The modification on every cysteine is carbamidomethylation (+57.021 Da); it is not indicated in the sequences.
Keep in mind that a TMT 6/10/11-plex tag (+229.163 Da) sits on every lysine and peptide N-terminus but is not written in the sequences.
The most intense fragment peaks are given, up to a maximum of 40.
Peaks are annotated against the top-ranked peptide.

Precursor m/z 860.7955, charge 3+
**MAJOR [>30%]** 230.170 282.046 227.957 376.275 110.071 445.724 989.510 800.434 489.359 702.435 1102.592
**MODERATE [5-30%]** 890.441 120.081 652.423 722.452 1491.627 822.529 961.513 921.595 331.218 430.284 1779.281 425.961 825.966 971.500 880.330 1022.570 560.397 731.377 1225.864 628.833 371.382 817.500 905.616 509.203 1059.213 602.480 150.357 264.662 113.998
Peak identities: y1 +K 376.275 | y2 +I 489.359 | y3 +Y 652.423 | y7 1022.570 | b1 +T 331.218 | b6 890.441 | b7 +V 989.510 | b8 +I 1102.592 | y11-NH3^2 731.377 | b7-H2O 971.500 | a7 961.513 | immonium H 110.071 | immonium F 120.081 | whole tag 230.170
Ranked matches: {"TTQENSVIFHATGPTDYIK": "very likely"}
Chemical formula: C110[13C]8H184N26[15N]2O36
Matched intensity: 44%
Cleavages seen: 8 of 18
Measured neutral mass: 2579.365 Da

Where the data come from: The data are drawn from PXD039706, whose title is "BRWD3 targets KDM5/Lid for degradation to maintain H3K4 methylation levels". Sample species: Drosophila melanogaster. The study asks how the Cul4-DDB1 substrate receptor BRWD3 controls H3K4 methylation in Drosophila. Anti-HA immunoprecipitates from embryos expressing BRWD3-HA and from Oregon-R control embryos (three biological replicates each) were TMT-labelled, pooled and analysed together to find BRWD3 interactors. For digestion, trypsin was used. Setup: Orbitrap Fusion, HCD.